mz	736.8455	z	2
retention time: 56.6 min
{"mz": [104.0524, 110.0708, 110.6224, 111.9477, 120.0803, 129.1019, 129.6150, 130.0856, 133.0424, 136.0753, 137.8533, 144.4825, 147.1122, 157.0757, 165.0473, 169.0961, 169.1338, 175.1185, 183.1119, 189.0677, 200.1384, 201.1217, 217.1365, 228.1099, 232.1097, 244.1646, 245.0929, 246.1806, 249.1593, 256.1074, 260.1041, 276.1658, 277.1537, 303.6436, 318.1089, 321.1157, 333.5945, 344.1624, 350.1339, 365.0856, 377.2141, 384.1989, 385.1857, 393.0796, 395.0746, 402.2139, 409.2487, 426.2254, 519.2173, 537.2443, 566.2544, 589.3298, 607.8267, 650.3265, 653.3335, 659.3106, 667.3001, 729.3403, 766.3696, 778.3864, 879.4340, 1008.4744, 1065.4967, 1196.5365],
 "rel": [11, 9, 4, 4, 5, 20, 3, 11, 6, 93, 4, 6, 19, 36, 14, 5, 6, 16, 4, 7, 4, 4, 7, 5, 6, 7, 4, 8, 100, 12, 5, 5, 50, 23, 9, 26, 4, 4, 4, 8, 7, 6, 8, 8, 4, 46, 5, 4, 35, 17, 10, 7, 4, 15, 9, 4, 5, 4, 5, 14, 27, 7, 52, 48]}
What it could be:
1) YLMGETQLC(+57.02)TTR | 0.99
Modifications: carbamidomethylation on C9 | Chemical formula: C61H101N17O21S2 | Precursor mass error: -2.4 ppm | Explained intensity: 52% | Precursor neutral mass: 1471.676 Da | Residues whose order the peaks leave open: Y1-L2
Peaks accounted for:
104.05 M immonium
133.04 C(cam) immonium
136.08 Y immonium
175.12 y1
189.07 internal MG
249.16 a2
276.17 y2
277.15 b2
318.11 internal MGE
377.21 y3
537.24 y4
650.33 y5
778.39 y6
879.43 y7
1008.47 y8
1065.50 y9
1196.54 y10

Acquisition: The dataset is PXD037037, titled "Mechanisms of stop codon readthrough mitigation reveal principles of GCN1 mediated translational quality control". Organisms in this study: Caenorhabditis elegans and Homo sapiens. The protease here was trypsin. The instrument in this experiment was Q Exactive HF; ions were fragmented by HCD.